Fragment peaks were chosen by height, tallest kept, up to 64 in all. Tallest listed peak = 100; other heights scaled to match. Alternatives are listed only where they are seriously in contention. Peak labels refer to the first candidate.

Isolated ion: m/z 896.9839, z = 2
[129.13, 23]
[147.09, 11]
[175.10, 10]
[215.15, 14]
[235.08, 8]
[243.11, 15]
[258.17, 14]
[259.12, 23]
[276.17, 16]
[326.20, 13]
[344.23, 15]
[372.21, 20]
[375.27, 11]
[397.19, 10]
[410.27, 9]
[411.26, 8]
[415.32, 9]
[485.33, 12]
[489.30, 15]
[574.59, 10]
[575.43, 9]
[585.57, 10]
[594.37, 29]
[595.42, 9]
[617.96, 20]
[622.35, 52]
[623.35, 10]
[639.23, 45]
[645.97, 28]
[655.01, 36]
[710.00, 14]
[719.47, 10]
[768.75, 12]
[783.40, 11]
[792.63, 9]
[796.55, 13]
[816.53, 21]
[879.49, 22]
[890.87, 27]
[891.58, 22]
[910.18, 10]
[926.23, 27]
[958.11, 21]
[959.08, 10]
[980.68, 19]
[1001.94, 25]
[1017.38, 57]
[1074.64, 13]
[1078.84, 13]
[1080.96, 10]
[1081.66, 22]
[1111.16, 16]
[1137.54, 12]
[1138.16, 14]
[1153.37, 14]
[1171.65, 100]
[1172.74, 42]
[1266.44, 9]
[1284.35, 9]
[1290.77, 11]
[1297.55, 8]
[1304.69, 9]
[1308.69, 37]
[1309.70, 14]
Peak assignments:
147.09,y1 +K
276.17,y2 +E
375.27,y3 +V
489.30,y4 +N
1074.64,y10
1171.65,y11 +P
1308.69,y12 +H
655.01,y12^2
796.55,y15^2 +GLI
259.12,b3 +SNG
372.21,b4 +L
485.33,b5 +I
622.35,b6 +H
719.47,b7 +P
1017.38,b10 +ANI
1304.69,b13 +STV
710.00,b14^2 +N
129.13,y1-18
258.17,y2-18
344.23,a4
594.37,a6
623.35,b6 M+1
1172.74,y11 M+1
1309.70,y12 M+1
Sequences that fit:
1) SNGLIHPANISTVNVEK 99%
Mods: none
Elemental formula: C77H129N23O26
Intensity explained: 50%
Source protein: Kinesin-like protein KIF2C (Kif2c, Q922S8)
Protein positions: 19-35
Organism: Mus musculus
Stretches of unproven order: S1-N2, A8-I10, S11-V13

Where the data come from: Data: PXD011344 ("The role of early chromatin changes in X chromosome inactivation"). In terms of species, the sample is from Mus musculus. Experimental condition: strain: TX1072 female embryonic stem cell line or derived clone; material: embryonic stem cell nuclear extract; extract: anti-FLAG immunoprecipitation, on-bead digest. Protease used: trypsin. The peptide ions were fragmented by HCD; the mass spectrometer was Orbitrap Fusion. Fragment m/z values are accurate only to about 0.5.